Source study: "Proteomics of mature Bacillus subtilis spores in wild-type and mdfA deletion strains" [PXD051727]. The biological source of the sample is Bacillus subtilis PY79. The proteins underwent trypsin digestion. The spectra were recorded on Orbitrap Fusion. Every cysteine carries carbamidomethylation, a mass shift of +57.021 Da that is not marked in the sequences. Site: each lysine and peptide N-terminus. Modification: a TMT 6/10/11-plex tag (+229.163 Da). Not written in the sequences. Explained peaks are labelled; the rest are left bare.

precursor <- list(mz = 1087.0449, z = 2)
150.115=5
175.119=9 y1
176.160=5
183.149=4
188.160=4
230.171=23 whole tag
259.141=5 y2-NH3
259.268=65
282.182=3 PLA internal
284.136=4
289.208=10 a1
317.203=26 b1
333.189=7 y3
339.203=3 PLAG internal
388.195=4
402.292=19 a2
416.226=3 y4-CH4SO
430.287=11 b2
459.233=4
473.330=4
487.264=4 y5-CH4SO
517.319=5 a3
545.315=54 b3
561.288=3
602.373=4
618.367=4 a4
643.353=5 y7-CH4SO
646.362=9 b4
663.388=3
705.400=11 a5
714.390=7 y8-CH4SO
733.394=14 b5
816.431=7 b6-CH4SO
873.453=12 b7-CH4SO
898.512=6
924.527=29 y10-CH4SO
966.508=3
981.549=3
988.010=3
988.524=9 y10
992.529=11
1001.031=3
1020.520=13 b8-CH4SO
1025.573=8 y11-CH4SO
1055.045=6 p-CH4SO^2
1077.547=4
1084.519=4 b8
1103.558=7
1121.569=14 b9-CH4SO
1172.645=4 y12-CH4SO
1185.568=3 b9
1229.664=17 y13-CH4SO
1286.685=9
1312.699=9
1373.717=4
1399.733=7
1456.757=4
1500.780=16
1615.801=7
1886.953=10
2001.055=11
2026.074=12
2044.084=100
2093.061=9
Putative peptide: SIDTSM[+15.9949]GFTPLAGVAM[+15.9949]GTR, almost certain
Modified residues: oxidation on M6 and oxidation on M16
Molecular formula: C89[13C]4H154N23[15N]O31S2
Calculated mass: 2172.0758 Da
Precursor error: -0.2 ppm
Bonds covered: 9 of 18
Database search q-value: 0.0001
Source protein: Acetate kinase (ackA, P37877)
Taxon: Bacillus subtilis
Neutral mass: 2172.075 Da
Order not fixed by the main ion series: M6-F8, P10-M16, G17-T18